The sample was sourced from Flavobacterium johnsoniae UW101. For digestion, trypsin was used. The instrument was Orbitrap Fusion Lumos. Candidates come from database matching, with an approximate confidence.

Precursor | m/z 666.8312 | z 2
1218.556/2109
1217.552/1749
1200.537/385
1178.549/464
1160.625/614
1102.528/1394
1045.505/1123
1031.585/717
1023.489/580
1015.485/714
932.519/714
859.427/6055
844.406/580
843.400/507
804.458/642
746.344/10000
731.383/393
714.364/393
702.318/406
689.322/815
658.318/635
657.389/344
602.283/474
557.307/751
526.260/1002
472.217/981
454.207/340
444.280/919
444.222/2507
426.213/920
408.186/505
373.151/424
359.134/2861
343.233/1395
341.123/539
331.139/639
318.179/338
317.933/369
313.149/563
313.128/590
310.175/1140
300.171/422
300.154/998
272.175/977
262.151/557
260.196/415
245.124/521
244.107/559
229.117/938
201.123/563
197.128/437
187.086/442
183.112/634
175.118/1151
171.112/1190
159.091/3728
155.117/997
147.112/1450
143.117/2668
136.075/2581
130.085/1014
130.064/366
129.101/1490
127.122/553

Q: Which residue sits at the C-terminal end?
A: Lysine, written K.

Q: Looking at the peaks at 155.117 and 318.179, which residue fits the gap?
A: Between the peaks lies a gap of 163.062, matching tyrosine (Y), for which the residue mass is 163.063.

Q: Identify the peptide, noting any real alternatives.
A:
1. (+26)-KYNWLEYYK (prob. 85%)

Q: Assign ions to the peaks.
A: immonium W at 159.091, immonium Y at 136.075, y1-H2O at 129.101, y1 at 147.112, y2 at 310.175, y1-NH3 at 130.085, b1 at 155.117, y7 at 1015.485, precursor-NH3++ at 658.318, b7 at 1023.489, a1 at 127.122, b6-NH3 at 843.400, y4 at 602.283, y8 at 1178.549, b2-H2O at 300.171, b5-NH3 at 714.364, b5 at 731.383, b2 at 318.179

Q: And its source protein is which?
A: Surface antigen (D15) (Fjoh_1690, A5FJ90), residues 710 to 718.

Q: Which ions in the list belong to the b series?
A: b1, b2, b5 and b7.

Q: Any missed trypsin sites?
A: Missed cleavage count: 1; located after K1.